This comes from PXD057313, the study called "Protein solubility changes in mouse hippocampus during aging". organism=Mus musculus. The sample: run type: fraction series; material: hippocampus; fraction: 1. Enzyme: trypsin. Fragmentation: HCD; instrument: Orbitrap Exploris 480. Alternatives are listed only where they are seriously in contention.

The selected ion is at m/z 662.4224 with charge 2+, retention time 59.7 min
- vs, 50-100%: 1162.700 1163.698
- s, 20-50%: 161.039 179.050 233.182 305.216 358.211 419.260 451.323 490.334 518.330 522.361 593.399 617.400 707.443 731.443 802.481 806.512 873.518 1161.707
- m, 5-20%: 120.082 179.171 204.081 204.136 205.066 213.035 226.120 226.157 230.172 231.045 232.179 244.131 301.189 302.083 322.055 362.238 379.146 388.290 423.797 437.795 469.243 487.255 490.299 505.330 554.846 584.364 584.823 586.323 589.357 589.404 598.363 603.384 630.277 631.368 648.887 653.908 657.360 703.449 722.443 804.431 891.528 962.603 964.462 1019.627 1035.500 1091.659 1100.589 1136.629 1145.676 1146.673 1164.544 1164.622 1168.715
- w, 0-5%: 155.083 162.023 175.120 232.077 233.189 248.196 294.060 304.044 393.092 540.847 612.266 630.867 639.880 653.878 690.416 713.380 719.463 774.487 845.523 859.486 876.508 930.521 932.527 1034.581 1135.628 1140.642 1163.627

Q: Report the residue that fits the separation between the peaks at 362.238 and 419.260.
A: The match is glycine (G): gap 57.022, residue mass 57.021.

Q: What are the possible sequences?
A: [+304.2071]-GGVVNAAK[+304.2071]
Confidence: confident

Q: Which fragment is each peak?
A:
305.22: intact tag
362.24: b1
419.26: b2
451.32: y1
490.33: a3
505.33: y2-NH3
518.33: b3
522.36: y2
589.40: a4
593.40: y3
617.40: b4
653.91: prec-NH3^2
690.42: y4-NH3
703.45: a5
707.44: y4
731.44: b5
774.49: a6
802.48: b6
806.51: y5
845.52: a7
873.52: b7
962.60: y7

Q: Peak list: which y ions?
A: y1, y2, y3, y4, y5 and y7.

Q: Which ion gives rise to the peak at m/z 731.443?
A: The peak at m/z 731.443 is assigned to b5, which represents the first 5 residues (GGVVN), charge 1+.

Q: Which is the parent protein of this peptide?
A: U2 snRNP-associated SURP motif-containing protein (U2surp, Q6NV83), residues 138 to 145.